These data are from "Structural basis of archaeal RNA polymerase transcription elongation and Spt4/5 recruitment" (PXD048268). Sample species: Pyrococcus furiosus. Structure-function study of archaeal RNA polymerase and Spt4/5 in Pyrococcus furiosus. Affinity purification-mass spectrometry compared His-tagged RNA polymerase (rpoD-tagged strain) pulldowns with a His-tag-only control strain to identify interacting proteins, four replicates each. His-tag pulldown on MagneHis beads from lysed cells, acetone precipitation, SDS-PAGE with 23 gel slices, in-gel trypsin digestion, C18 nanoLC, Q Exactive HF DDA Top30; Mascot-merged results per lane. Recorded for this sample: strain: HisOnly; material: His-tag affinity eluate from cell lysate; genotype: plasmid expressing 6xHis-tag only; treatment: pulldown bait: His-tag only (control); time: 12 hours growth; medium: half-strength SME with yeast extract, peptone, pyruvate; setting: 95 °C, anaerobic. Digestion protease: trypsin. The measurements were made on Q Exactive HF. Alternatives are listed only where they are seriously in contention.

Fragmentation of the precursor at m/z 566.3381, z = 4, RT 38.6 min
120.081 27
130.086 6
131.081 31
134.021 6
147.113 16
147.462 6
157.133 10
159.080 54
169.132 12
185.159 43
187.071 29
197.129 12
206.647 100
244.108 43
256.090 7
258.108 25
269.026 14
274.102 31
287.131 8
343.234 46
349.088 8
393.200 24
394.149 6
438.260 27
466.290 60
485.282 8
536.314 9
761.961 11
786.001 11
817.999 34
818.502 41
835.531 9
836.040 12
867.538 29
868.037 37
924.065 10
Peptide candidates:
- TGDAAIVILRPM[+15.9949]KPVVLEPVK	90%
PTMs: oxidation on M12; Formula: C103H180N26O28S; Calculated monoisotopic mass: 2261.3181 Da; Precursor error: +2.3 ppm; Measured neutral mass: 2261.323 Da; Residues whose order the peaks leave open: T1-D3, I8-E18, P19-V20
Annotated peaks:
147.11: y1
343.23: y3
818.00: y14(2+)
867.54: y15(2+)
924.07: y16(2+)
274.10: b3
130.09: y1-17
786.00: y14-64(2+)
256.09: b3-18
131.08: a2
258.11: internal DAA
818.50: y14(2+) 13C
868.04: y15(2+) 13C